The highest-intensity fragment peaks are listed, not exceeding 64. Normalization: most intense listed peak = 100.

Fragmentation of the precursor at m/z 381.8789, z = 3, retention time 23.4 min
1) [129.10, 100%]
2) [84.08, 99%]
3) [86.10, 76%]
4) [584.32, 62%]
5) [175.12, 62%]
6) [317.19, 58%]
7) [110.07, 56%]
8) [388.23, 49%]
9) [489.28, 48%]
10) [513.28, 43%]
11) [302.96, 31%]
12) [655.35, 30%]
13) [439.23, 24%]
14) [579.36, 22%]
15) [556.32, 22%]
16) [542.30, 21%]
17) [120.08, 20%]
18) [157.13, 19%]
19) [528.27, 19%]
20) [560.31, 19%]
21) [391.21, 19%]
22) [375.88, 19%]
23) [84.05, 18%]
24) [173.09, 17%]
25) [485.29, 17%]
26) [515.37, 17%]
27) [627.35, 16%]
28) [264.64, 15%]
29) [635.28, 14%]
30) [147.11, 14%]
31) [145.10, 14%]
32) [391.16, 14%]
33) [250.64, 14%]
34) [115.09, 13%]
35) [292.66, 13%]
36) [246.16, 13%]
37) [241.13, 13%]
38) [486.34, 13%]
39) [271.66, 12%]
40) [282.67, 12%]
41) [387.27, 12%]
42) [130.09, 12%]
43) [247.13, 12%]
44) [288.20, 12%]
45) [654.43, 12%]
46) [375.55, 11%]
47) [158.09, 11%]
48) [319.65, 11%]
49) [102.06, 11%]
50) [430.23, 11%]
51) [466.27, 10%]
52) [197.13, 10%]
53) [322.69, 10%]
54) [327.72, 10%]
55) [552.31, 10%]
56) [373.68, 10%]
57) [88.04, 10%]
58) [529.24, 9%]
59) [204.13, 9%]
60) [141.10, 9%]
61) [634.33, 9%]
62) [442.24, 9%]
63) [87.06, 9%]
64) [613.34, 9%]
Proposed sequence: TRPSAAATAAAR (99%)
PTMs: none
Elemental formula: C46H82N18O16
Cleavages seen: 8 of 11
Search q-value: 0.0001
From protein: Nucleolar MIF4G domain-containing protein 1 (NOM1, Q5C9Z4)
Location: 160-171
Order taken from the database: T1-S4
What each peak is: y1 = 175.12; y2 = 246.16; y3 = 317.19; y4 = 388.23; y5 = 489.28; y6 = 560.31; b4 = 442.24; b5 = 513.28; b6 = 584.32; b6^2 = 292.66; b7 = 655.35; y1-NH3 = 158.09; y6-H2O = 542.30; y6-H2O^2 = 271.66; y7-H2O = 613.34; b2-NH3 = 241.13; a6 = 556.32; a7 = 627.35; prec-H2O^3 = 375.88

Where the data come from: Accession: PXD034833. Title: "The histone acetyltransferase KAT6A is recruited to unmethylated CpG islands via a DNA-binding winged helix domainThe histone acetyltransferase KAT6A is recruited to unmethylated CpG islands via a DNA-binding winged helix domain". The sample derives from Homo sapiens. Affinity purification–mass spectrometry to identify interaction partners of the histone acetyltransferase KAT6A. FLAG-HA-tagged wild-type KAT6A, a winged helix WH1 KQ-AA DNA-binding mutant and a FLAG-HA-GFP control were stably expressed in HEK293 cells and immunoprecipitated, in biological triplicates. Recorded for this sample: strain: HEK293; material: cells; extract: FLAG immunoprecipitation. Enzyme used for proteolysis: trypsin. The fragmentation method was HCD, and the measurements were made on Q Exactive HF.